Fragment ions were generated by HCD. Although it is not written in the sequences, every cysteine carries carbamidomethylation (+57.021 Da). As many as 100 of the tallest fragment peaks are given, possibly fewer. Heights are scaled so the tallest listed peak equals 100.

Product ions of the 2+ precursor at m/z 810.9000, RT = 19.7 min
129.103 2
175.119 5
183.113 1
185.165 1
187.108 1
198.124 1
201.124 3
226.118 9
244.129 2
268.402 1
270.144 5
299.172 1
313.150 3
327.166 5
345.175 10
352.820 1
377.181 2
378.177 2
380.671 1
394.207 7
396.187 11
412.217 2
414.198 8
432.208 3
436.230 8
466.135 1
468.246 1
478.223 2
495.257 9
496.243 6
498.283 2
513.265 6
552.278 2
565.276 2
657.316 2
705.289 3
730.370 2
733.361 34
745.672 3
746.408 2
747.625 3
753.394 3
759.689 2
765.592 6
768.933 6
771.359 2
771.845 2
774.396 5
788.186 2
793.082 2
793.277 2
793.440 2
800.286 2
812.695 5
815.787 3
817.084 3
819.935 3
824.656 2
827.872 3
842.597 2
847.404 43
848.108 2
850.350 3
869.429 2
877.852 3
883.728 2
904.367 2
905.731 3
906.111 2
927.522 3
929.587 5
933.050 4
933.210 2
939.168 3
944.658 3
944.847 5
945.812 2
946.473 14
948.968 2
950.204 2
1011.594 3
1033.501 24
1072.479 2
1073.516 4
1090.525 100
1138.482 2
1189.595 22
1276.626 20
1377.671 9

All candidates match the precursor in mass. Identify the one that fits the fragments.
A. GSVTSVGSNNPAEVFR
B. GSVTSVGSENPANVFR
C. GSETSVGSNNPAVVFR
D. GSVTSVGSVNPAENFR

D.

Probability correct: 0.99
Peak identities: 175.12 -> y1, 183.11 -> internal VT-H2O, 187.11 -> internal SV, 201.12 -> internal VT, 226.12 -> b3-H2O, 244.13 -> b3, 327.17 -> b4-H2O, 345.18 -> b4, 414.20 -> b5-H2O, 432.21 -> b5, 436.23 -> y3, 513.27 -> b6-H2O, 565.28 -> y4, 657.32 -> b8-H2O, 733.36 -> y6, 746.41 -> a9, 774.40 -> b9, 847.40 -> y7, 946.47 -> y8, 1033.50 -> y9, 1090.53 -> y10, 1189.60 -> y11, 1276.63 -> y12, 1377.67 -> y13